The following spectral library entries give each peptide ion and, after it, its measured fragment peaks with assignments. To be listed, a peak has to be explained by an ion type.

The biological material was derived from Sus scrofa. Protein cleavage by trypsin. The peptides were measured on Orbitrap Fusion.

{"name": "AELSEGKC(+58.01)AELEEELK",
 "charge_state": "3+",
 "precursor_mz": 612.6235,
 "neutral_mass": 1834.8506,
 "peak_list": [[147.113, 21.2, "y1"], [173.093, 100.0, "a2"], [173.129, 7.9, "int LS-CO"], [186.125, 25.9, "int GK"], [201.088, 90.6, "b2"], [201.124, 17.1, "int LS"], [215.140, 12.2, "int EL-CO"], [217.083, 6.9, "int SE"], [243.135, 8.4, "int EL"], [259.095, 7.6, "int EE"], [260.199, 27.9, "y2"], [314.174, 10.8, "b3"], [371.232, 8.8, "y3-H2O"], [389.241, 8.4, "y3"], [518.286, 22.8, "y4"], [629.325, 6.6, "y5-H2O"], [647.331, 35.3, "y5"], [653.819, 39.4, "y11^2"], [709.336, 19.2, "y12-H2O^2"], [718.344, 14.1, "y12^2"], [718.845, 14.3, "y12^2 iso1"], [752.859, 7.4, "y13-H2O^2"], [760.414, 44.6, "y6"], [761.857, 70.6, "y13^2"], [809.393, 14.0, "y14-H2O^2"], [818.401, 58.7, "y14^2"], [818.902, 67.9, "y14^2 iso1"], [876.385, 14.8, "b8"], [889.457, 24.3, "y7"], [960.494, 31.7, "y8"], [1076.467, 6.9, "b10"], [1103.507, 6.7, "y9-H2O"], [1121.511, 67.0, "y9"], [1306.632, 13.0, "y11"], [1307.626, 13.4, "y11 iso1"]]}
P(correct): 99%

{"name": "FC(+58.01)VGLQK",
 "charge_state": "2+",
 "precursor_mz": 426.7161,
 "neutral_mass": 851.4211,
 "peak_list": [[101.071, 5.6, "Imm-Q"], [120.081, 100.0, "Imm-F"], [129.103, 10.2, "y1-H2O"], [130.087, 4.3, "y1-NH3"], [143.119, 4.4, "int GL-CO"], [147.114, 6.0, "y1"], [171.114, 3.5, "int GL"], [233.096, 5.3, "int C(+58.01)V-CO"], [242.151, 5.0, "int LQ"], [257.163, 11.1, "y2-H2O"], [258.146, 20.6, "y2-NH3"], [261.092, 3.5, "int C(+58.01)V"], [270.183, 4.2, "int VGL"], [275.173, 13.7, "y2"], [281.097, 61.6, "a2"], [299.173, 5.2, "int GLQ"], [309.092, 14.4, "b2"], [318.114, 10.6, "int C(+58.01)VG"], [370.248, 1.3, "y3-H2O"], [388.258, 4.8, "y3"], [398.243, 3.9, "int VGLQ"], [431.199, 3.9, "int C(+58.01)VGL"], [445.280, 26.8, "y4"], [465.183, 1.0, "b4"], [527.324, 2.2, "y5-NH3"], [544.349, 30.8, "y5"], [688.342, 2.5, "y6-NH3"], [705.364, 25.2, "y6"]]}
P(correct): 99%

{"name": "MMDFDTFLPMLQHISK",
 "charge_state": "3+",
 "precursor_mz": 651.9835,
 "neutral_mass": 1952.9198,
 "peak_list": [[201.107, 4.8, "int PM-CO"], [217.083, 2.0, "int DT"], [221.130, 4.3, "int TF-CO"], [223.156, 2.1, "int HI-CO"], [229.102, 3.4, "int PM"], [234.146, 6.3, "y2"], [235.095, 13.0, "a2"], [247.076, 3.8, "int MD"], [249.125, 4.4, "int TF"], [251.152, 3.0, "int HI"], [263.091, 4.1, "b2"], [342.187, 2.3, "int LPM"], [346.142, 10.1, "int FDT-H2O"], [347.231, 2.5, "y3"], [362.208, 2.0, "int TFL"], [364.153, 7.6, "int FDT"], [378.124, 11.4, "b3"], [379.212, 4.6, "int LQH"], [394.146, 1.9, "int MDF"], [470.248, 3.7, "int PMLQ"], [477.269, 17.5, "y8^2"], [479.181, 6.4, "int DFDT"], [484.292, 12.2, "y4"], [492.295, 1.9, "int LQHI"], [509.174, 4.4, "int MDFD"], [533.813, 1.9, "y9^2"], [594.345, 2.5, "y5-H2O"], [595.327, 3.6, "y5-NH3"], [607.308, 15.9, "int PMLQH"], [612.353, 6.4, "y5"], [640.221, 2.2, "b5"], [720.392, 22.6, "int PMLQHI"], [723.256, 3.8, "b6-H2O"], [725.436, 16.8, "y6"], [741.267, 6.2, "b6"], [856.478, 10.5, "y7"], [870.332, 3.7, "b7-H2O"], [888.331, 3.2, "b7"], [935.518, 4.3, "y8-H2O"], [953.530, 100.0, "y8"], [1066.615, 12.6, "y9"], [1213.679, 4.6, "y10"], [1214.684, 5.2, "y10 iso1"], [1314.718, 2.2, "y11"]]}
P(correct): 99%

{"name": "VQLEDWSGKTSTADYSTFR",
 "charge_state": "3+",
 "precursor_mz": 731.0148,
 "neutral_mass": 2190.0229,
 "peak_list": [[175.120, 41.2, "y1"], [211.109, 35.6, "b2-NH3"], [228.135, 100.0, "b2"], [673.335, 55.5, "y5"], [788.365, 23.3, "y6"], [803.885, 22.4, "y14^2"], [859.390, 22.9, "y7"], [861.390, 47.5, "y15^2"], [925.918, 36.0, "y16^2"], [926.435, 42.7, "b17-H2O^2"], [960.447, 34.6, "y8"], [973.453, 25.3, "y17-H2O^2"], [982.466, 98.9, "y17^2"], [1037.967, 21.1, "y18-NH3^2"], [1047.476, 49.0, "y9"], [1148.533, 81.1, "y10"], [1333.636, 20.6, "y12"], [1334.641, 27.7, "y12 iso1"]]}
P(correct): 99%

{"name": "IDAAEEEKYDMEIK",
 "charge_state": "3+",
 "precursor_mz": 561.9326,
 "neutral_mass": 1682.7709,
 "peak_list": [[143.082, 7.3, "int AA"], [147.113, 33.9, "y1"], [159.077, 17.0, "int DA-CO"], [187.072, 18.4, "int DA"], [201.088, 14.2, "int AE"], [201.124, 32.6, "a2"], [229.119, 46.3, "b2"], [242.188, 6.2, "y2-H2O"], [258.110, 16.4, "int DAA"], [259.094, 9.4, "int EE"], [260.198, 50.3, "y2"], [272.126, 5.8, "int AAE"], [300.158, 6.4, "b3"], [330.132, 7.4, "int AEE"], [371.232, 5.4, "y3-H2O"], [387.154, 8.5, "int DAAE"], [520.284, 29.4, "y4"], [539.185, 8.5, "int YDME"], [583.779, 11.1, "y9-H2O^2"], [592.784, 5.6, "y9^2"], [635.312, 18.8, "y5"], [648.301, 15.4, "y10-H2O^2"], [657.306, 16.2, "y10^2"], [692.825, 34.4, "y11^2"], [728.344, 61.2, "y12^2"], [728.846, 65.2, "y12^2 iso1"], [776.852, 10.0, "y13-H2O^2"], [777.350, 15.0, "y13-NH3^2"], [780.366, 8.4, "y6-H2O"], [785.857, 81.7, "y13^2"], [786.359, 100.0, "y13^2 iso1"], [798.376, 42.5, "y6"], [926.470, 27.8, "y7"], [1055.512, 27.8, "y8"], [1166.547, 6.5, "y9-H2O"], [1167.524, 5.8, "y9-NH3"], [1184.555, 26.3, "y9"], [1295.569, 5.3, "b11"], [1313.587, 16.6, "y10"]]}
P(correct): 99%